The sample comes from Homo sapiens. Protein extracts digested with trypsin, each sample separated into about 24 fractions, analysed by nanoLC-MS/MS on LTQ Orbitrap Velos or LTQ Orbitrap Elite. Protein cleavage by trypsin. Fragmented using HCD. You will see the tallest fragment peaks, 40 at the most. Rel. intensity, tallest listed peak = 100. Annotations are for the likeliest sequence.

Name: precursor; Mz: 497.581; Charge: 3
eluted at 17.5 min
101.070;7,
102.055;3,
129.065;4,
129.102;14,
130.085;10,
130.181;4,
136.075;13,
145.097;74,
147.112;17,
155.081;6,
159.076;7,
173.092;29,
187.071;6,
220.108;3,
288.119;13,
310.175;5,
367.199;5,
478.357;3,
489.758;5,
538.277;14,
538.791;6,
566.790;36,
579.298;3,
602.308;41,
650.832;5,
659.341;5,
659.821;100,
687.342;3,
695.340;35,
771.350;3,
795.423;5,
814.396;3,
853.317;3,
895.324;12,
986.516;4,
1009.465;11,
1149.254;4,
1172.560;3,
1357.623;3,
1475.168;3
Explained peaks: y1 147.112, y2 310.175, y3 367.199, y9(2+) 489.758, y10(2+) 538.277, y11(2+) 566.790, y12(2+) 602.308, y13(2+) 659.821, y14(2+) 695.340, b2 173.092, b3 288.119, y1-H2O 129.102, y1-NH3 130.085, b2-H2O 155.081, a2 145.097, internal-AG-CO 101.070, internal-AG 129.065, internal-AN[Deamidated]-CO 159.076, internal-AN[Deamidated] 187.071, immonium Y 136.075
Best candidate: TAN[Deamidated]AGPPRPSSSGYK (0.99)
Chemical formula: C63H99N19O23; Calculated mass: 1489.7161 Da; Source protein: Zinc finger protein 185 (ZNF185, O15231); Residues: 121-135; Protein's organism: Homo sapiens; Measured neutral mass: 1489.721 Da; Order not shown by the fragments: P7-S12